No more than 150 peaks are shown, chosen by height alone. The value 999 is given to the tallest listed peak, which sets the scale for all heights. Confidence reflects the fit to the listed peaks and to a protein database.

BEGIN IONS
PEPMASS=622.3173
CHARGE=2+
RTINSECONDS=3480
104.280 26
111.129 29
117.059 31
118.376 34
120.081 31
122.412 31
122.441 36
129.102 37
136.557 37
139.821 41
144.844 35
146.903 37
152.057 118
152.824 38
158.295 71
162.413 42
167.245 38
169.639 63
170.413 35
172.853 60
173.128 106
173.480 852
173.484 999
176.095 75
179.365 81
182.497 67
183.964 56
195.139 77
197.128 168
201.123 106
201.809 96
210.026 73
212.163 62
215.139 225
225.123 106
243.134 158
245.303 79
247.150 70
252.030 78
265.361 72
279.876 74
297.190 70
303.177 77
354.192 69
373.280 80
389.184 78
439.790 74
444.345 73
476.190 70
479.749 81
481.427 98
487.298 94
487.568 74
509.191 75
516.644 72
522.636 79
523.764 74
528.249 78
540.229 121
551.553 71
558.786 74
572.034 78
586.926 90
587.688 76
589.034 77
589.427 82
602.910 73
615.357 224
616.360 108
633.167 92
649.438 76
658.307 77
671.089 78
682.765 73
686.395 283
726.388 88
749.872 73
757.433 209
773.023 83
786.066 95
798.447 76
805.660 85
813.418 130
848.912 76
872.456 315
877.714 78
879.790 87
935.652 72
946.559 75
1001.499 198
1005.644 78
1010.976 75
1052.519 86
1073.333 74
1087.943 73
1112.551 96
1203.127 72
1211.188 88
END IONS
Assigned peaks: y2 (303.177); y4 (487.298); y5 (615.357); y6 (686.395); y7 (757.433); y8 (872.456); y9 (1001.499); b2 (243.134); b2-H2O (225.123); b5-H2O (540.229); a2 (215.139); y5 isotope (616.360)
Candidate: ELEDAAQALQR
Reliability: 0.99
Mods: none | Chemical formula: C51H86N16O20 | Monoisotopic mass: 1242.6204 Da | Mass error: -0.3 ppm | Explained intensity: 21% | Bonds covered: 7 of 10 | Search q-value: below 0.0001 | Precursor neutral mass: 1242.620 Da

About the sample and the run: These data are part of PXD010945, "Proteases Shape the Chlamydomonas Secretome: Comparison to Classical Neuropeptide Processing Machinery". The sample material stems from Chlamydomonas reinhardtii. Conditions of this sample: material: soluble secretome of mating gametes; extract: SDS-PAGE gel slice, tryptic digest. The peptides come from proteins digested with trypsin. Fragmentation: HCD; instrument: Orbitrap Fusion.